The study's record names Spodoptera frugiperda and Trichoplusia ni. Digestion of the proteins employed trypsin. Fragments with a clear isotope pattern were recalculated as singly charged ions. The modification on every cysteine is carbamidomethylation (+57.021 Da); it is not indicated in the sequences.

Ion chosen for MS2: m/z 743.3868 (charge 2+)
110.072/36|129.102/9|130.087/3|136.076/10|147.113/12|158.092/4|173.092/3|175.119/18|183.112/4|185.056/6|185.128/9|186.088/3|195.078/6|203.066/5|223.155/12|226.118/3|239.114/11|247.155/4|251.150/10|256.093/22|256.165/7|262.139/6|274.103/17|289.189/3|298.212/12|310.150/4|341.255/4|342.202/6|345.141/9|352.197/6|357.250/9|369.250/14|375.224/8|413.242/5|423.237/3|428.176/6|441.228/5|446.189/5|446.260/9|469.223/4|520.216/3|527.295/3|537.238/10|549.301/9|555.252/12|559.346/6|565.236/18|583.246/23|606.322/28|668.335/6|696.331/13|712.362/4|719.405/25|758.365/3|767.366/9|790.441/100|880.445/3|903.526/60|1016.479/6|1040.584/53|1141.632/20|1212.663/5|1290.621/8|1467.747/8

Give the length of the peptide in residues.
Residue count: 15.

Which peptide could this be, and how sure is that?
DSAATHIALGSVSTR - 99%

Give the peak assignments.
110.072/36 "immonium H"|129.102/9 "?"|130.087/3 "?"|136.076/10 "?"|147.113/12 "?"|158.092/4 "y1-NH3"|173.092/3 "internal AT"|175.119/18 "y1"|183.112/4 "?"|185.056/6 "b2-H2O"|185.128/9 "internal IA"|186.088/3 "?"|195.078/6 "?"|203.066/5 "b2"|223.155/12 "internal HI-CO"|226.118/3 "?"|239.114/11 "internal TH"|247.155/4 "?"|251.150/10 "internal HI"|256.093/22 "b3-H2O"|256.165/7 "?"|262.139/6 "?"|274.103/17 "b3"|289.189/3 "?"|298.212/12 "internal IAL"|310.150/4 "internal ATH"|341.255/4 "?"|342.202/6 "?"|345.141/9 "b4"|352.197/6 "internal THI"|357.250/9 "?"|369.250/14 "?"|375.224/8 "?"|413.242/5 "?"|423.237/3 "internal ATHI"|428.176/6 "b5-H2O"|441.228/5 "?"|446.189/5 "b5"|446.260/9 "?"|469.223/4 "?"|520.216/3 "?"|527.295/3 "?"|537.238/10 "?"|549.301/9 "y5"|555.252/12 "a6"|559.346/6 "?"|565.236/18 "b6-H2O"|583.246/23 "b6"|606.322/28 "y6"|668.335/6 "a7"|696.331/13 "b7"|712.362/4 "?"|719.405/25 "y7"|758.365/3 "?"|767.366/9 "b8"|790.441/100 "y8"|880.445/3 "b9"|903.526/60 "y9"|1016.479/6 "?"|1040.584/53 "y10"|1141.632/20 "y11"|1212.663/5 "y12"|1290.621/8 "?"|1467.747/8 "?"

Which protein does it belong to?
Serine/threonine-protein kinase 10 isoform X1 (LOC118278555, A0A9R0F5H2, Spodoptera frugiperda), residues 808 to 822; number of other genes with the same peptide: 2.

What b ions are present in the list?
b2, b3, b4, b5, b6, b7, b8 and b9.